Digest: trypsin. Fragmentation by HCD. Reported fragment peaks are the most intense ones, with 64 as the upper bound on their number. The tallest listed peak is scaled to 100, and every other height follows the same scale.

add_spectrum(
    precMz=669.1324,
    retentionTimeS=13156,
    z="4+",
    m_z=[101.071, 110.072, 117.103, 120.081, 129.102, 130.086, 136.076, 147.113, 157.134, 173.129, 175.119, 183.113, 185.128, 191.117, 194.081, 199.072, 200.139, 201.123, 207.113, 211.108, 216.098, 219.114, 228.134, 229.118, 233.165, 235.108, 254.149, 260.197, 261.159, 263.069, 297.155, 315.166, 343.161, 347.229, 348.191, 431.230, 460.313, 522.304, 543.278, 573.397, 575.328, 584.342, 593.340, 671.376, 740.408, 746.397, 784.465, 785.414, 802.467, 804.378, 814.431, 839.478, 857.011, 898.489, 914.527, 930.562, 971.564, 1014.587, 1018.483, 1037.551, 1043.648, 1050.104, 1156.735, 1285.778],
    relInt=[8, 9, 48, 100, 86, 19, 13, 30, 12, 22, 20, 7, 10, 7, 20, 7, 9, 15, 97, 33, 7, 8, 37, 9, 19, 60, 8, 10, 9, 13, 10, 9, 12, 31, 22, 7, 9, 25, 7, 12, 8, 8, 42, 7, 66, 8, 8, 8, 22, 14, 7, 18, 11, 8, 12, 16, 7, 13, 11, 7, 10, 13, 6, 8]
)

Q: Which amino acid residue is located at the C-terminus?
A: Lysine [K].

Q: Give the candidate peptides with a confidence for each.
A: VQSFLASLDGEKLELLKNDLISIK, 0.99

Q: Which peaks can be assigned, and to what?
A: {"immonium Q": 101.071, "immonium F": 120.081, "y1-H2O": 129.102, "y1-NH3": 130.086, "y1": 147.113, "a2": 200.139, "b2-NH3": 211.108, "b2": 228.134, "y2": 260.197, "b3-H2O": 297.155, "b3": 315.166, "int(NDL)": 343.161, "y3": 347.229, "int(SFL)": 348.191, "y4": 460.313, "y5": 573.397, "y7": 802.467, "y15 2+": 857.011, "y16 2+": 914.527, "y8": 930.562, "y18 2+": 1014.587, "y9": 1043.648, "y19 2+": 1050.104, "y10": 1156.735, "y11": 1285.778}
Probable co-eluting peptide: KFGVEQDVDM(+15.99)VFASFIR [z=3] - y1 175.119, y4 522.304, y5 593.340, y6 740.408, y7 839.478, b9 1018.483